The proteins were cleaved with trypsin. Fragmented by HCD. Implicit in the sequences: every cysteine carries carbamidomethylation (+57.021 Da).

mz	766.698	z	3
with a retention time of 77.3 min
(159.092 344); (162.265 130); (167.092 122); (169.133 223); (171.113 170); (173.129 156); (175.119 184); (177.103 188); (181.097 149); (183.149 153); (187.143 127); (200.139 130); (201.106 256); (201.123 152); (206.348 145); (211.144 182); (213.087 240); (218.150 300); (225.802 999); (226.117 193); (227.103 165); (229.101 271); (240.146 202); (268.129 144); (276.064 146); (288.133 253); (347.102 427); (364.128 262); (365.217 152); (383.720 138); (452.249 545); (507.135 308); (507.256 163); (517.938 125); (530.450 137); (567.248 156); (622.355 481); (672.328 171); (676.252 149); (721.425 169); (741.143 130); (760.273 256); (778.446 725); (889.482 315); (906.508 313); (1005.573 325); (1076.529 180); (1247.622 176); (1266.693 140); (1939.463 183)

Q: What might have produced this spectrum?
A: CDACPVGFTGPMVQGVGISFAK
Certainty: very high, 99%

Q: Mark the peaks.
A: 200.139 y2-H2O, 201.123 y2-NH3, 218.150 y2, 276.064 b2, 347.102 b3, 365.217 y3, 452.249 y4, 507.135 b4, 622.355 y6, 721.425 y7, 760.273 b7, 778.446 y8, 889.482 y9-NH3, 906.508 y9, 1005.573 y10

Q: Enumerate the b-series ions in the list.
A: b2, b3, b4 and b7.